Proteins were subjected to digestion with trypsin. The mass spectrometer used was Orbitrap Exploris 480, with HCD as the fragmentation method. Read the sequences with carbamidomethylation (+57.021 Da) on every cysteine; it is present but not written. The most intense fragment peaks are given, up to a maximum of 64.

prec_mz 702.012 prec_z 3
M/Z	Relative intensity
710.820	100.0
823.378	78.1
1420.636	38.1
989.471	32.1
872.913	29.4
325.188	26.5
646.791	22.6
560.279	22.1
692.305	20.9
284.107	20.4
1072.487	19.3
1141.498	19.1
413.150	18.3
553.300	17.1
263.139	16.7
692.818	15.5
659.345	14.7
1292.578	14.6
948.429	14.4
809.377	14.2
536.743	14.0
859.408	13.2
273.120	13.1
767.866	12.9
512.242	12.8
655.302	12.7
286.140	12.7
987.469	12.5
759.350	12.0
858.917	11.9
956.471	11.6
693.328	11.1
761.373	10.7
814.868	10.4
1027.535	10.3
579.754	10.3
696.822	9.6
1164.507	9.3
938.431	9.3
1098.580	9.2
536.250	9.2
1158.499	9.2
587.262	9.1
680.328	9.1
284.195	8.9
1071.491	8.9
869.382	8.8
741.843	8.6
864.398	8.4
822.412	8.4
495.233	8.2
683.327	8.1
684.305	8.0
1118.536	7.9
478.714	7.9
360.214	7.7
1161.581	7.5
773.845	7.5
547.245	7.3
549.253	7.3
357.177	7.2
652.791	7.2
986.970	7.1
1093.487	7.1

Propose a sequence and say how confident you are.
VYAGNEHNHAAQQPQVLDI
Estimated probability: 0.99
Close rivals: nothing close

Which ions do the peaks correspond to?
263.139: b2
325.188: internal-PQV
360.214: y3
547.245: b10++
553.300: internal-PQVLD
646.791: b12++
710.820: b13++
759.350: b14++
814.868: b15-NH3++
823.378: b15++
864.398: b16-NH3++
872.913: b16++
986.970: b18++
987.469: b18++ 13C
1093.487: b10
1292.578: b12
1420.636: b13

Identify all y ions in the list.
y3.

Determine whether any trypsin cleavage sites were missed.
No missed sites.

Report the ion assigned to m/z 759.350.
m/z 759.350 is labelled b14++, which refers to the first 14 residues (VYAGNEHNHAAQQP), charge 2+.

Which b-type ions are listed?
b2, b10, b12, b13, b14, b15, b16 and b18.